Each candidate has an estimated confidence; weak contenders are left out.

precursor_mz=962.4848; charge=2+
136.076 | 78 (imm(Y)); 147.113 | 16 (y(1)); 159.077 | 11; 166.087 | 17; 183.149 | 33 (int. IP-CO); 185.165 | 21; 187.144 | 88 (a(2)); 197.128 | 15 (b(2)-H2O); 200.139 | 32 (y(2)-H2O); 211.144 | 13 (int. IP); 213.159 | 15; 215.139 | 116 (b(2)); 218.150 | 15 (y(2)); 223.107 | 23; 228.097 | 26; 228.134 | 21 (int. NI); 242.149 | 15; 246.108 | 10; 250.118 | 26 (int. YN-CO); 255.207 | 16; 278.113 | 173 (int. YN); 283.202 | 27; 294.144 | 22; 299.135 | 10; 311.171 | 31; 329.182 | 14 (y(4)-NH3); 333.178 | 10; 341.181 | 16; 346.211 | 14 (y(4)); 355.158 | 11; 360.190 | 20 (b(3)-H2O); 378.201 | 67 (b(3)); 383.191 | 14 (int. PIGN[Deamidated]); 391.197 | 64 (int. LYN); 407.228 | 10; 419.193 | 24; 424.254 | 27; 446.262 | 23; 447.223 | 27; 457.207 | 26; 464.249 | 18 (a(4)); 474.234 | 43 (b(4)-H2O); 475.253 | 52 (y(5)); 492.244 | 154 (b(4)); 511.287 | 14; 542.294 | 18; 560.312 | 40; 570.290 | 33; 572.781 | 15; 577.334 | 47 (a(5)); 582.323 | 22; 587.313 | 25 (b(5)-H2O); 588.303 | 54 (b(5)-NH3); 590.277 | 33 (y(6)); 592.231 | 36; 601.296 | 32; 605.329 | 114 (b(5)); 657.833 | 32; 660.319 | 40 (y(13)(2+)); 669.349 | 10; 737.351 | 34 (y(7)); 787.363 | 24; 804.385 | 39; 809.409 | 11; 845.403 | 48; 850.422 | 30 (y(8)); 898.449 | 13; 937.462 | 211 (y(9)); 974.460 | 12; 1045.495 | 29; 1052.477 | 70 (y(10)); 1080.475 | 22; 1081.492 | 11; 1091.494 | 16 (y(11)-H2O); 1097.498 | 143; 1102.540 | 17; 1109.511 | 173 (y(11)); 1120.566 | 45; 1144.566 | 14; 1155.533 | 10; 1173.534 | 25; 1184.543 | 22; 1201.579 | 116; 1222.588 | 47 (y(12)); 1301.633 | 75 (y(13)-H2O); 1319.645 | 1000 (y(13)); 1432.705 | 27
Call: TLYNIPIGN[Deamidated]SLFDEAGAK
Match confidence: secure
Modifications: deamidation on N9
Formula: C87H134N20O29
Calculated mass: 1922.9626 Da
Matched intensity: 70%
Protein: Phosphoglycerate kinase (SMACR_03048, A0A8S8ZW14)
Location: 247-264
Order not fixed by the main ion series: T1-L2, A15-G16

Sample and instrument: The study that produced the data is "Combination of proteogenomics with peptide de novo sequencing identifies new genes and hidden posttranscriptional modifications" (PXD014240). Sampled organism(s): Sordaria macrospora. Sample conditions: strain: R19027 (wild type); genotype: wild type; genome: PRJNA391581; material: mycelium; time: 7 days; medium: BMM liquid medium; method: trypsin digestion, pH 8. Peptides were generated by digestion with trypsin.